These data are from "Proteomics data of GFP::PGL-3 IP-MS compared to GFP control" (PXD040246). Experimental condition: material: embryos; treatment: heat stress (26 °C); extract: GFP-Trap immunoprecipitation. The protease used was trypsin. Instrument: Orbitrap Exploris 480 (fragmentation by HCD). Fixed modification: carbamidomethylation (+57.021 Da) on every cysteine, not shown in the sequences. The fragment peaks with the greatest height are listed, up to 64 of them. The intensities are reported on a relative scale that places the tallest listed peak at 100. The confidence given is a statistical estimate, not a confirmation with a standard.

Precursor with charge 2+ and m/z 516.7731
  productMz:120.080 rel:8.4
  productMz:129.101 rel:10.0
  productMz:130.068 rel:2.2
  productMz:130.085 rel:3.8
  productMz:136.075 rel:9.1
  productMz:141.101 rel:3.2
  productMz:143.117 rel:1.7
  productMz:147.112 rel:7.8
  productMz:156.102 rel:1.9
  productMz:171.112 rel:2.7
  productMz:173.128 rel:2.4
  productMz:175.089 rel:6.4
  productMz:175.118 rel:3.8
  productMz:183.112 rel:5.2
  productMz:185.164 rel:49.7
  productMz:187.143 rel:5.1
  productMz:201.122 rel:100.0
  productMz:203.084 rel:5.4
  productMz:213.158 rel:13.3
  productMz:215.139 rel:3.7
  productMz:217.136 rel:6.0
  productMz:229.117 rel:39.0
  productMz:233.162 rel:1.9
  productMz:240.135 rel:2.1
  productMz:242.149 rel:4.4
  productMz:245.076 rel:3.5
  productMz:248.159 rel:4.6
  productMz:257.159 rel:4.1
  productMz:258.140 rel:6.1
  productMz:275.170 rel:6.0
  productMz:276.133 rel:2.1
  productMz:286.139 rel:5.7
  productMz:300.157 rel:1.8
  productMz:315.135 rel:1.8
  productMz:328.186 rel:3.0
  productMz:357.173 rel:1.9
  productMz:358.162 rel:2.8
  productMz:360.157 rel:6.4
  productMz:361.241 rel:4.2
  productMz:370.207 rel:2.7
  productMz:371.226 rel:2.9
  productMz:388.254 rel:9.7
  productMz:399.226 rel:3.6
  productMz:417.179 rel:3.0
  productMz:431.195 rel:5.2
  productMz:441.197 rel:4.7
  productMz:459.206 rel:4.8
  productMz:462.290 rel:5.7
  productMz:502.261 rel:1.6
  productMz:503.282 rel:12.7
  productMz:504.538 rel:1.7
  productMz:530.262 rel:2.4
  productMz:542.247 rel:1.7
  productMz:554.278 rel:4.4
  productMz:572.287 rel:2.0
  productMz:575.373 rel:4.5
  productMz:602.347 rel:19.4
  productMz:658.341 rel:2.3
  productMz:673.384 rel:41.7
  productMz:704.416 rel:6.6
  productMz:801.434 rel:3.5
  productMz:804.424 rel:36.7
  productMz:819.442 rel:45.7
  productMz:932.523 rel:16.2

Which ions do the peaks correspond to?
y1+ +K	147.112
y2+ +Q	275.170
y3+ +L	388.254
y4+ +D	503.282
y5+ +V	602.347
y6+ +A	673.384
y7+ +M	804.424
b2+ +DL	229.117
b3+ +M	360.157
b4+ +A	431.195
b5+ +V	530.262
y1-H2O+	129.101
y1-NH3+	130.085
y2-H2O+	257.159
y2-NH3+	258.140
y3-NH3+	371.226
a2+	201.122
internal AV-CO	143.117
internal AV	171.112
internal MA-CO	175.089
internal MA	203.084
internal LQ	242.149
internal AVD	286.139
internal VDL	328.186
internal DLQ	357.173
internal MAVD	417.179

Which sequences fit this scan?
DLMAVDLQK - confident, 99%

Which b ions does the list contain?
b2, b3, b4 and b5.

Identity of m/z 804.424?
The ion y7+ gives the peak at m/z 804.424; it corresponds to the last 7 residues (MAVDLQK), charge 1+.

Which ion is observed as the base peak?
Ion: a2+. m/z: 201.122. Corresponds to the first 2 residues (DL), charge 1+, minus CO.